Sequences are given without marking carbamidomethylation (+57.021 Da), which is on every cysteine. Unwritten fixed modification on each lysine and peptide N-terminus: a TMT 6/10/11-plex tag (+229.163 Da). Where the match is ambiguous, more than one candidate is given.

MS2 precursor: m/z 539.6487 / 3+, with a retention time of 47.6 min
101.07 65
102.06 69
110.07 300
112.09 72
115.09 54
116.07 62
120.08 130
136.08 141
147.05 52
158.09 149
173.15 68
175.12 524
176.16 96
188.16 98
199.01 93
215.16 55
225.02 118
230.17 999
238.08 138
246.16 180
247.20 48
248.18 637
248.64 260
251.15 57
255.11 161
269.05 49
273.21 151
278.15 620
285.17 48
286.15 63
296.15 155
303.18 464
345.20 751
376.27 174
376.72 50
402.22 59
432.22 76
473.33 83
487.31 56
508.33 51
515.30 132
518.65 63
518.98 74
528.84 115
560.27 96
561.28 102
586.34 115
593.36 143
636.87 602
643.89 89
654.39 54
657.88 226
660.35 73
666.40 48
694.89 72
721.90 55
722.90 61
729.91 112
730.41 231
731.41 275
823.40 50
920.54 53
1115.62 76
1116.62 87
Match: N[Deamidated]GLALKEEQR [almost certain]
Calculated monoisotopic mass: 1615.9299 Da
Error: -3.5 ppm
Explained intensity: 45%
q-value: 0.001
Protein match: DNA-binding protein Ikaros (Ikzf1, Q03267)
Residues: 419-428
Precursor neutral mass: 1615.924 Da
Peak annotations:
ion	m/z
imm(Q)	101.07
imm(E)	102.06
imm(R-NH3)	112.09
y1-NH3	158.09
y1	175.12
intact tag	230.17
y2-H2O	285.17
y2-NH3	286.15
y2	303.18
b1	345.20
b2	402.22
y3	432.22
a3	487.31
b3	515.30
b6²⁺	528.84
b4	586.34
b7²⁺	593.36
y9²⁺	636.87
b8²⁺	657.88

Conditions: Biological source: Mus musculus. Streptavidin pull-down of p110δ-AviTag or control from lysates; in-gel trypsin digestion; TMT10plex labelling; high-pH reversed-phase fractionation; nLC-MS/MS on Q Exactive Plus with HCD. The proteins were cleaved with trypsin. The measurements used Q Exactive Plus as the mass spectrometer and HCD for fragmentation.